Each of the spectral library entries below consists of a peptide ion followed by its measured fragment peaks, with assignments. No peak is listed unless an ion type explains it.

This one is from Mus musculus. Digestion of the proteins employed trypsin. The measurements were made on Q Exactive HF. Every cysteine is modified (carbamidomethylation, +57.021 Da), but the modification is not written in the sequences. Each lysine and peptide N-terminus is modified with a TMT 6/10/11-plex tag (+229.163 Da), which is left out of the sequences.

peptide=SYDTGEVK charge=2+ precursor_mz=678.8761
136.076	2	immonium Y
230.170	100	whole tag
289.208	11	a1
317.202	27	b1
376.276	43	y1
452.270	12	a2
475.345	20	y2
480.267	8	b2
595.293	57	b3
604.388	5	y3
661.409	11	y4
668.344	4	a4
696.345	8	b4
753.363	10	b5
762.458	23	y5
854.409	15	a6
877.485	7	y6
882.406	37	b6
953.476	2	a7
981.478	9	b7
1040.545	6	y7
Confidence: near certain, 99%

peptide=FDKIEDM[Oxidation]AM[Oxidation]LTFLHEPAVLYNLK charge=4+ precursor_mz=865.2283
110.072	100	immonium H
120.081	34	immonium F
136.076	8	immonium Y
141.102	8	PA-CO internal
169.097	23	PA internal
230.170	45	whole tag
239.115	6	HE-CO internal
249.099	8	HE-H2O internal
267.109	13	HE internal
268.166	17	PAV internal
376.276	43	y1
489.360	23	y2
492.266	14	b2
546.331	9	b5²⁺
603.404	30	y3
603.843	46	b6²⁺
677.362	11	b7²⁺
712.880	23	b8²⁺
766.468	34	y4
786.397	14	b9²⁺
842.939	7	b10²⁺
879.553	20	y5
884.459	14	b11-H2O²⁺
978.621	8	y6
1146.711	25	y8
Confidence: near certain, 99%

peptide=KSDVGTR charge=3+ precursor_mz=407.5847
112.088	15	immonium R-NH3
158.093	27	y1-NH3
175.119	57	y1
230.170	58	whole tag
259.140	10	y2-NH3
316.162	9	y3-NH3
333.189	10	y3
395.248	100	b3²⁺
432.257	85	y4
444.782	8	b4²⁺
473.293	21	b5²⁺
634.315	11	y6
Confidence: near certain, 99%

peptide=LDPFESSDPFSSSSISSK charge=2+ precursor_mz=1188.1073
120.081	6	immonium F
213.087	2	DP internal
217.134	6	PF-CO internal
230.170	66	whole tag
245.129	6	PF internal
315.259	14	a1
332.160	3	PFS internal
343.254	19	b1
360.156	2	DPF internal
374.171	3	PFE internal
376.276	17	y1
458.282	100	b2
461.203	2	PFES internal
463.308	12	y2
550.341	22	y3
555.334	3	b3
663.264	3	PFESSD internal
663.425	6	y4
674.409	6	a4
702.403	5	b4
750.457	6	y5
803.452	5	a5
831.446	9	b5
837.491	6	y6
918.480	3	b6
924.522	6	y7
1011.555	6	y8
1102.528	2	b8-H2O
1120.537	17	b8
1237.662	2	y10-H2O
1255.675	19	y10
Confidence: near certain, 99%